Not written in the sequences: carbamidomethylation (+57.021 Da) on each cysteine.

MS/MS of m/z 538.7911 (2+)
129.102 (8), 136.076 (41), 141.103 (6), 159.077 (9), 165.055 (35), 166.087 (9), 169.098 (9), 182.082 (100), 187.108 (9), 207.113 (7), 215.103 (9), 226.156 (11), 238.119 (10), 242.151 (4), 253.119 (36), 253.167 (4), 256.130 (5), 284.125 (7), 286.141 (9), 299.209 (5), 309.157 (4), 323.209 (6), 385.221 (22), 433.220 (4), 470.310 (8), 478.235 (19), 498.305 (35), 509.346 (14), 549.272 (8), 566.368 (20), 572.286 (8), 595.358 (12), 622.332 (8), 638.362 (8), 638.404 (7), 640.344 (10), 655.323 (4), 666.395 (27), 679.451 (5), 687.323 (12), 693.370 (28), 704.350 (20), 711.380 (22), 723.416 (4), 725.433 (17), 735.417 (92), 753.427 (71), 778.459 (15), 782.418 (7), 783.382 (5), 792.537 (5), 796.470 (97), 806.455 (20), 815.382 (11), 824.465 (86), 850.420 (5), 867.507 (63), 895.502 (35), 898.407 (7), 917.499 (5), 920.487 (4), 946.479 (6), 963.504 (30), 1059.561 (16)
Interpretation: LRDIPASAAY
Assignment confidence: 99%
Alternative assignments: none
Modifications: none; Error: +1.3 ppm; Cleavages seen: 7 of 9; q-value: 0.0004; Protein match: Protein dif-1 (dif-1, Q27257); Taxon: Caenorhabditis elegans; Stretches of unproven order: L1-D3
Peaks accounted for:
mz,ion
182.082,y1+
253.119,y2+
385.221,b3+
498.305,b4+
595.358,b5+
666.395,b6+
753.427,b7+
824.465,b8+
895.502,b9+
253.167,b2-NH3+
735.417,b7-H2O+
806.455,b8-H2O+
470.310,a4+
638.404,a6+
725.433,a7+
796.470,a8+
867.507,a9+
141.103,int. PA-CO
159.077,int. AS
169.098,int. PA
238.119,int. PAS-H2O
256.130,int. PAS
136.076,imm Y

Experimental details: The sample was taken from Caenorhabditis elegans. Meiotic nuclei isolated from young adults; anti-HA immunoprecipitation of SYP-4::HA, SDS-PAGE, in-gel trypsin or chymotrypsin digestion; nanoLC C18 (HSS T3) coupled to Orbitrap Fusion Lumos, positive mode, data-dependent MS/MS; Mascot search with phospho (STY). Sample conditions: strain: syp-4::ha(ie29); gfp::cosa-1(meIs8); genotype: HA-tagged SYP-4, GFP-tagged COSA-1; material: meiotic nuclei from germline; time: young adult (48 hours after L1); medium: peptone-enriched nematode growth medium with E. coli OP50; treatment: bait: anti-HA antibody (SYP-4::HA); extract: anti-HA immunoprecipitation, in-gel digestion. Protease: chymotrypsin.